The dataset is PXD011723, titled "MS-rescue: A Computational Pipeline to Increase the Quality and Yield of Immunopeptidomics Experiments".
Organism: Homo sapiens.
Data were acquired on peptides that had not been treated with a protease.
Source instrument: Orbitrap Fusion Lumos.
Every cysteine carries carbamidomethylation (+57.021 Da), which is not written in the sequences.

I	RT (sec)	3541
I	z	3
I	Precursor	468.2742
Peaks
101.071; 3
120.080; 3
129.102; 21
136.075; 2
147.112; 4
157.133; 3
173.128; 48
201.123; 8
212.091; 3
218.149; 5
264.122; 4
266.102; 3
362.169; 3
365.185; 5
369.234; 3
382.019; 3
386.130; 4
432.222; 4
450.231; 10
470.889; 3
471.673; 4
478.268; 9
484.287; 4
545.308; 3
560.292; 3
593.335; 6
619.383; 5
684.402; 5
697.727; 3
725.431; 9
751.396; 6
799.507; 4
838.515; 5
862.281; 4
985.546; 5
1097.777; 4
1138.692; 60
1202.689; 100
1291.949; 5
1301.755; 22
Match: TVLRVDQIIM[+15.9949]AK 0.99
Modifications: oxidation on M10
Chemical formula: C61H111N17O18S
Theoretical neutral mass: 1401.8014 Da
Precursor error: -0.4 ppm
Share of listed intensity explained: 74%
Backbone bonds with an ion: 8 of 11
From protein: T-complex protein 1 subunit theta (CCT8, P50990)
Protein positions: 517-528
Species: Homo sapiens
Measured neutral mass: 1401.801 Da
Peak assignments: 1202.69 = y10; 1138.69 = y10-CH4SO; 173.13 = a2; 1301.76 = y11; 129.10 = y1-H2O; 478.27 = y4; 201.12 = b2; 593.34 = b10(2+); 365.19 = y3; 218.15 = y2; 684.40 = b6; 147.11 = y1; 484.29 = int LRVD; 545.31 = y9(2+); 101.07 = Imm-Q